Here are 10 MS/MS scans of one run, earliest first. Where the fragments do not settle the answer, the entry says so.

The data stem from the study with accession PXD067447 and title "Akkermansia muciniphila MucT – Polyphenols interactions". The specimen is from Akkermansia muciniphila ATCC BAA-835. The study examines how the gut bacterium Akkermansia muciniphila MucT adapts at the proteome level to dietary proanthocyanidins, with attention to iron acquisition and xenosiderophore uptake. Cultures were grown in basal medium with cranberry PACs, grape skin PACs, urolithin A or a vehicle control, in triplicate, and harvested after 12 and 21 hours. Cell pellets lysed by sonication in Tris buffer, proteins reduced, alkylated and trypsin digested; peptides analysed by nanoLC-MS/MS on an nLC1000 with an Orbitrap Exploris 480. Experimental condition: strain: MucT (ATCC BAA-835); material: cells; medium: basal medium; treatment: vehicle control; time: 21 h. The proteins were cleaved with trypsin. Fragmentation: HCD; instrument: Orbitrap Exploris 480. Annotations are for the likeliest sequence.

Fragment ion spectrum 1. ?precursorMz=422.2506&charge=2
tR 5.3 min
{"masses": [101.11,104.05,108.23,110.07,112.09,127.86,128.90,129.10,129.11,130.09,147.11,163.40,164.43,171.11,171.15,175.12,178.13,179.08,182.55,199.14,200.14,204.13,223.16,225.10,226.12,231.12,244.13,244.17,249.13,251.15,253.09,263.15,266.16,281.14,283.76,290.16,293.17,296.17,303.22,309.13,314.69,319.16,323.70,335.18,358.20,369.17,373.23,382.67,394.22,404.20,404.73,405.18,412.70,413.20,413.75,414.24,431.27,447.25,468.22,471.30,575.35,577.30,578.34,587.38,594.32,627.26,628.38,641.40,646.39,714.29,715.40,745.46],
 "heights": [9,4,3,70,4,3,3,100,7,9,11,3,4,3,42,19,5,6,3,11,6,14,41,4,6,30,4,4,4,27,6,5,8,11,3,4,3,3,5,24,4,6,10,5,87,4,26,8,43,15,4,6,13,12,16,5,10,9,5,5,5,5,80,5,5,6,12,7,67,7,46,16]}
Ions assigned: none
Call: unknown
Several fragments fit a peptide of similar m/z: VVAKKDGK (2+, m/z 422.77): y1 147.11, b2 199.14, y2 204.13, y3 319.16, y4 447.25, y5 575.35, b6 641.40, y6 646.39

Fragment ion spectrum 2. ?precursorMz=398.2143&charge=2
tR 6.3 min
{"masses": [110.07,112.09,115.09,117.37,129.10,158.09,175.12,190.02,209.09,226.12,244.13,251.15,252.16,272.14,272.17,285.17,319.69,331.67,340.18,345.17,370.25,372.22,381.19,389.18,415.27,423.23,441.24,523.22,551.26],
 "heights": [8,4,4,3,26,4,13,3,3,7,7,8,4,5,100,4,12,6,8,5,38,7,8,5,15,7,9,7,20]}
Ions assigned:
y1: 175.12
y1-NH3: 158.09
imm. H: 110.07
imm. R-NH3: 112.09
Call: KGHSGPGR
Reliability: long shot

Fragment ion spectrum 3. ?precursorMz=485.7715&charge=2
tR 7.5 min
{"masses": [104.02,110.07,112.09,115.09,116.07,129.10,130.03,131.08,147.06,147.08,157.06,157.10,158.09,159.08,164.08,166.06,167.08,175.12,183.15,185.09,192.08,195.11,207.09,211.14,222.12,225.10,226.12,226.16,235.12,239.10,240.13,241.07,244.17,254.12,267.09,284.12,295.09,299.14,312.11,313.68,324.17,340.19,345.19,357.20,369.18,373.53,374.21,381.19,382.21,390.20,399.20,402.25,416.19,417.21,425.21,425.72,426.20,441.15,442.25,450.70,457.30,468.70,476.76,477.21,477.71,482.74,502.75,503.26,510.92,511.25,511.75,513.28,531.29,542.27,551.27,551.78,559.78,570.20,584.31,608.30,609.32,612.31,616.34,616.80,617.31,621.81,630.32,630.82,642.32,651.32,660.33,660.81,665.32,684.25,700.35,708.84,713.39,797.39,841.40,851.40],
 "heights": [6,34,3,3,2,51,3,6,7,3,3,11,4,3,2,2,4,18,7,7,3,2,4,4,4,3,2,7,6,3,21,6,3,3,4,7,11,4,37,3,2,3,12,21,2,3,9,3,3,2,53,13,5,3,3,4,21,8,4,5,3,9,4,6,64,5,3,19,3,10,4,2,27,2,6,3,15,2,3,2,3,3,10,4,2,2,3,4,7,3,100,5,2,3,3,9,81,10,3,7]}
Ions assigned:
y1: 175.12
y4: 374.21
y5: 503.26
y6: 616.34
y7: 713.39
y7^2: 357.20
y1-NH3: 158.09
b2-H2O: 240.13
b8-NH3^2: 390.20
prec-H2O^2: 476.76
imm. R-NH3: 112.09
Call: EKPIEGAAR
Reliability: likely

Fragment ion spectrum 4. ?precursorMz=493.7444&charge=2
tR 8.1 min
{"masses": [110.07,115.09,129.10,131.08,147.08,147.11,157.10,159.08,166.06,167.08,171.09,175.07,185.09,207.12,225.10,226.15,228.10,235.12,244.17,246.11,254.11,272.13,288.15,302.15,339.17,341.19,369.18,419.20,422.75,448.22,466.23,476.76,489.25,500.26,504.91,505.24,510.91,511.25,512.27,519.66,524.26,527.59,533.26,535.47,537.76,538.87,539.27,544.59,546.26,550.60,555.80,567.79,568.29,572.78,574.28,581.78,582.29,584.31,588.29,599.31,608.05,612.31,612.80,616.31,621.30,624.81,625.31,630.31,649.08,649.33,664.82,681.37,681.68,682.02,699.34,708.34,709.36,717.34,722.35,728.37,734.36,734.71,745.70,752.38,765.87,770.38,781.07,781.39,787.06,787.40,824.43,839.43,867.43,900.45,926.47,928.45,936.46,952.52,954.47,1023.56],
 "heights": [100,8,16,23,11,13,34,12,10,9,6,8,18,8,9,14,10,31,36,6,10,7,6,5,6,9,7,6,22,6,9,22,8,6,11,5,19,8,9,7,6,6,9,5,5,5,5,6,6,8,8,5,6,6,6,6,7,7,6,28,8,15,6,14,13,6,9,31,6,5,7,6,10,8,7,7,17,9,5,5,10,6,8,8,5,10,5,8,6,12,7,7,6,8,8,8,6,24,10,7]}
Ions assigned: none
Call: none found

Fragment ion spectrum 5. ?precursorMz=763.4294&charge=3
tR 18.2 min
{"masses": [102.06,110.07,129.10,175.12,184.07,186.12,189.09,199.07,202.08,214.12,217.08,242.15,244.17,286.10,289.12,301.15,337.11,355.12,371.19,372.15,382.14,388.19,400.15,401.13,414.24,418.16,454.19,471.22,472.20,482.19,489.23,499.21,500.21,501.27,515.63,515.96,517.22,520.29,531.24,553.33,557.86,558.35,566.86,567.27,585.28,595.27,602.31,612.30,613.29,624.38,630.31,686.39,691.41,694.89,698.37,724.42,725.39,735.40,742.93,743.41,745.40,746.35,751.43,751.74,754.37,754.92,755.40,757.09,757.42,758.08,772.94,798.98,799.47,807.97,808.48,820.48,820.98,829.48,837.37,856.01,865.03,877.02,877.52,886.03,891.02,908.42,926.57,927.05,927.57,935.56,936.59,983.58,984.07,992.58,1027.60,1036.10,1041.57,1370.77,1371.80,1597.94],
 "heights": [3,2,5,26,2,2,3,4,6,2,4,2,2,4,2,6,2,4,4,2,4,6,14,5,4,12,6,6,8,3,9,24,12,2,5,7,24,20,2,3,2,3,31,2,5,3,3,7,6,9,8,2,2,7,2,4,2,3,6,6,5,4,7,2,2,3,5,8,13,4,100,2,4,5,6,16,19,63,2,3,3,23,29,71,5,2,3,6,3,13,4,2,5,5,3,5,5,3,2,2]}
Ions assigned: none
Call: no reliable match

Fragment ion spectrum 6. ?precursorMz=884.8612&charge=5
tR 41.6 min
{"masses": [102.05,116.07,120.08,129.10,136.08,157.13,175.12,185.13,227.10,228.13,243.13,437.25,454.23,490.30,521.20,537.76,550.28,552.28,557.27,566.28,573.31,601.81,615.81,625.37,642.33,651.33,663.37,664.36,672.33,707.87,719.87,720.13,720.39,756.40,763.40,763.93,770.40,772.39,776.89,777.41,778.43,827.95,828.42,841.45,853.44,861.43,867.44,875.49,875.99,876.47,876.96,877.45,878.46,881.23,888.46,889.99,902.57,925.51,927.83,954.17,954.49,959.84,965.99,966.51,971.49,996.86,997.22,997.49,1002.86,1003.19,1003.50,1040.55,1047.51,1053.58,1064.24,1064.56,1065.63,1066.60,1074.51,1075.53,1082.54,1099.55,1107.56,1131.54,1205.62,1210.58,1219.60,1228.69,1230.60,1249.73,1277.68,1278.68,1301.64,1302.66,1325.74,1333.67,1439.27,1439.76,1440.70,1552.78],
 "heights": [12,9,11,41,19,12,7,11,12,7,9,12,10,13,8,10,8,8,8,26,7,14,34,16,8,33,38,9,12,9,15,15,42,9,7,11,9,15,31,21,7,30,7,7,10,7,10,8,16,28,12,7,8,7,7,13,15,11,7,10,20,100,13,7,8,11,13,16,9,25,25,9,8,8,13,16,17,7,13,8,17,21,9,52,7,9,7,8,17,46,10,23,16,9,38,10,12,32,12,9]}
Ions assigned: none
Call: unknown
Several fragments fit a peptide of similar m/z: DGQGYPVKFLIDYVR (2+, m/z 885.47): y1 175.12, y3 437.25, b5 521.20, y4 552.28, y7 925.51, y10 1249.73, b12 1333.67

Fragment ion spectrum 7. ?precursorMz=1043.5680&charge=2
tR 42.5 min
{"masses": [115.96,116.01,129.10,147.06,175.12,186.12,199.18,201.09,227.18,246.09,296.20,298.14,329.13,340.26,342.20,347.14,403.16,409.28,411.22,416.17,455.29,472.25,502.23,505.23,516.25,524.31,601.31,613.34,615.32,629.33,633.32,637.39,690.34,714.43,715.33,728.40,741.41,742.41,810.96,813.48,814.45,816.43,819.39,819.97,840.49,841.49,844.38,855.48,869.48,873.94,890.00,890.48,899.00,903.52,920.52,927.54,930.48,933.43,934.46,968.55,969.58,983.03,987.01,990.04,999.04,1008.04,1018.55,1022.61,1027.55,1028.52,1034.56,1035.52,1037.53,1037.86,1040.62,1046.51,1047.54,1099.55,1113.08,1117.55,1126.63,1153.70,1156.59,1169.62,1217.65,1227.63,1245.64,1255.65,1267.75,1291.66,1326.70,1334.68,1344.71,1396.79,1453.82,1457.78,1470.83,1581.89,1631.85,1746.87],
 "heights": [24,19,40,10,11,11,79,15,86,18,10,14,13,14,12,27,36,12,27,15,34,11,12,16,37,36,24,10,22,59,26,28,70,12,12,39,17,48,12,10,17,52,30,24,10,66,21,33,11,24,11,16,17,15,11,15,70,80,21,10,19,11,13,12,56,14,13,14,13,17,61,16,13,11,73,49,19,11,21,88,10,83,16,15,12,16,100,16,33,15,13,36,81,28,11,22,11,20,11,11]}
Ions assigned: none
Call: unassigned

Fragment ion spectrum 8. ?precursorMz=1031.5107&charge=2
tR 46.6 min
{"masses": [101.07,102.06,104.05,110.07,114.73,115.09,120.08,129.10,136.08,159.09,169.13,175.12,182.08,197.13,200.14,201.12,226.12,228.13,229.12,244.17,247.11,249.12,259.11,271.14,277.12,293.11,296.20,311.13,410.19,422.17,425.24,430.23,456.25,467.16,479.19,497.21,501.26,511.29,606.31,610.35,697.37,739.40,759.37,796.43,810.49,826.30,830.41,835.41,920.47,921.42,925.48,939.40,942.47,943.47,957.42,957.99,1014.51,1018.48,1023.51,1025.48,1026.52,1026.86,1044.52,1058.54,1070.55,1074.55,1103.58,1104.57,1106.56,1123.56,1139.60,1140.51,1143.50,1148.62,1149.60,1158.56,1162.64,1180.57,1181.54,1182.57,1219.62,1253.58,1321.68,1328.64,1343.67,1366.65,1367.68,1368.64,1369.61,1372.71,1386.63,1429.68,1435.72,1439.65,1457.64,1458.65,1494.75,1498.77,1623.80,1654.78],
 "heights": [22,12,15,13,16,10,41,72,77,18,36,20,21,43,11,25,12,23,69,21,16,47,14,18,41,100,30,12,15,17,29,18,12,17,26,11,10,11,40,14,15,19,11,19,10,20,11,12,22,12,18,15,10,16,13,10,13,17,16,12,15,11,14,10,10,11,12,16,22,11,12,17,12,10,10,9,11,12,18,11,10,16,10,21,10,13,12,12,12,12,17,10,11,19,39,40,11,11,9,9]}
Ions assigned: none
Call: no peptide assigned

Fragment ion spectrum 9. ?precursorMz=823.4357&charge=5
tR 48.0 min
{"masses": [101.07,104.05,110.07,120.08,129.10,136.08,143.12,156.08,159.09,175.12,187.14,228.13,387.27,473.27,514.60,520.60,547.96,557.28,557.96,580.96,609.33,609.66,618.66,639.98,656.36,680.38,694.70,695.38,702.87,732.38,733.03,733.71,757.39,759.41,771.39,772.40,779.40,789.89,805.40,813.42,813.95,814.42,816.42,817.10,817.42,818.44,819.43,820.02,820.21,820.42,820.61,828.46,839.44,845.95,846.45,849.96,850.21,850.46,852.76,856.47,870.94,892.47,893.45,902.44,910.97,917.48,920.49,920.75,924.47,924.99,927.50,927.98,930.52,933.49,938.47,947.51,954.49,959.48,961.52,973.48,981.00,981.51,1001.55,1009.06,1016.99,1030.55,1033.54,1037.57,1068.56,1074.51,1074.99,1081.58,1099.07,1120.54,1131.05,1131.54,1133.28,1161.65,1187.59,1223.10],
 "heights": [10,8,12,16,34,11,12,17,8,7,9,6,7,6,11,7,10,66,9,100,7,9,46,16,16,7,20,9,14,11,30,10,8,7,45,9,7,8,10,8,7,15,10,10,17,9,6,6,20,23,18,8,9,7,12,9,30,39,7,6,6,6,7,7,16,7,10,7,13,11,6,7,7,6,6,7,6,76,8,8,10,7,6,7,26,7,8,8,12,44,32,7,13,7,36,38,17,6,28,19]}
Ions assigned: none
Call: no reliable match

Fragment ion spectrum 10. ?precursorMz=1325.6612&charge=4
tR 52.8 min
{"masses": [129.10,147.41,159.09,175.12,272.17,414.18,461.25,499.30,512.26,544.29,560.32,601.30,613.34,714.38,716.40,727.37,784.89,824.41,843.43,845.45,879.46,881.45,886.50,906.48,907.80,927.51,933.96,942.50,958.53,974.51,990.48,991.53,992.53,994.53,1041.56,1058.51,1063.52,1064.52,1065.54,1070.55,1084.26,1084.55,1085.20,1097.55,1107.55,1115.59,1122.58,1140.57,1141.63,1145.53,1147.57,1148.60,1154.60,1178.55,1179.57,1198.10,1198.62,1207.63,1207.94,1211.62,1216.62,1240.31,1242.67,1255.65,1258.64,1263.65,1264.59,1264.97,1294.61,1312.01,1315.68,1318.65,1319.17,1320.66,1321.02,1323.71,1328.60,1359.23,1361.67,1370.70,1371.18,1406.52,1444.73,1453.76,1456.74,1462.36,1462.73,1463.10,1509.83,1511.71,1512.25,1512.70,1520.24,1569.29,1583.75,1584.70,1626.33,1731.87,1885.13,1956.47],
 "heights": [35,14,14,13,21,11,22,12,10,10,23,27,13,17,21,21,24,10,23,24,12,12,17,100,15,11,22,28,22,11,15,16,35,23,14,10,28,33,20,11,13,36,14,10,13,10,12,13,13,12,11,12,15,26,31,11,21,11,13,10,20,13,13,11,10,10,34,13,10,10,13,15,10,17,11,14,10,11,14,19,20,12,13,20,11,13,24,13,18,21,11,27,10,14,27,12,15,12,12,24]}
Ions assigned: none
Call: unassigned